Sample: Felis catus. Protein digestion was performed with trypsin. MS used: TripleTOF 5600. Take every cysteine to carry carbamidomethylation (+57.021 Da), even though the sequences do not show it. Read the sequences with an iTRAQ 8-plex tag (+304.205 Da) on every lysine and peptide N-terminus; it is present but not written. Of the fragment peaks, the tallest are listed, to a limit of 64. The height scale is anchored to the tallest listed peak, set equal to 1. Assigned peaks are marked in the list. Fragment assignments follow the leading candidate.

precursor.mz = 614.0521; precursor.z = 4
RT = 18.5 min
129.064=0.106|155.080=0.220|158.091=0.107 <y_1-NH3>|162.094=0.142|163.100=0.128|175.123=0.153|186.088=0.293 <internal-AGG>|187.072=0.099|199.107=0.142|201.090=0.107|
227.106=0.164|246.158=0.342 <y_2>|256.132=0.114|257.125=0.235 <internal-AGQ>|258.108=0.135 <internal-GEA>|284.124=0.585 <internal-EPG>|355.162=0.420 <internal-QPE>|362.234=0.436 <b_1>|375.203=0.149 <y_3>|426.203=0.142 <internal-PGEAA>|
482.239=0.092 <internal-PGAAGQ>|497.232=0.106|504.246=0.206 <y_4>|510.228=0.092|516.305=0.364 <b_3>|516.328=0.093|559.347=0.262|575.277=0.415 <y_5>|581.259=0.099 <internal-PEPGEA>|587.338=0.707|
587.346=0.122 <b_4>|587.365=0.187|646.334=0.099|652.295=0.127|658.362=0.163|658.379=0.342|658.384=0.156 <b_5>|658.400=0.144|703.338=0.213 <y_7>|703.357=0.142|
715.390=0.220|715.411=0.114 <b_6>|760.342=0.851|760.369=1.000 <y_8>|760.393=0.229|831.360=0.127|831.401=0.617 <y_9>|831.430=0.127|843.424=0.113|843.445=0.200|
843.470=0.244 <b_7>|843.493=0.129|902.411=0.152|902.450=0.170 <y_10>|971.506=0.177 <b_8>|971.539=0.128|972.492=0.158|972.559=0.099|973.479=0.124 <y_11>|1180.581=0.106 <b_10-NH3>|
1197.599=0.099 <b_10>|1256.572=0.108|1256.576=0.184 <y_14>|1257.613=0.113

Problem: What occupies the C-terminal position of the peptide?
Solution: It is arginine (R).

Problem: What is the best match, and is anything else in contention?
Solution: GPGAAGQQPEPGEAAAGGAAEEAR, almost certain

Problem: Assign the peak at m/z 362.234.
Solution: mz=362.234; ion=b_1; description=the first residue (G), charge 1+

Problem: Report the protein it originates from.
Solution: Acyl-CoA binding domain containing 3 (ACBD3, A0ABI7WT68), residues 50 to 73.

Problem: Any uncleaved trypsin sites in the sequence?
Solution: There are none.

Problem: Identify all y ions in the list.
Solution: y2, y3, y4, y5, y7, y8, y9, y10, y11 and y14.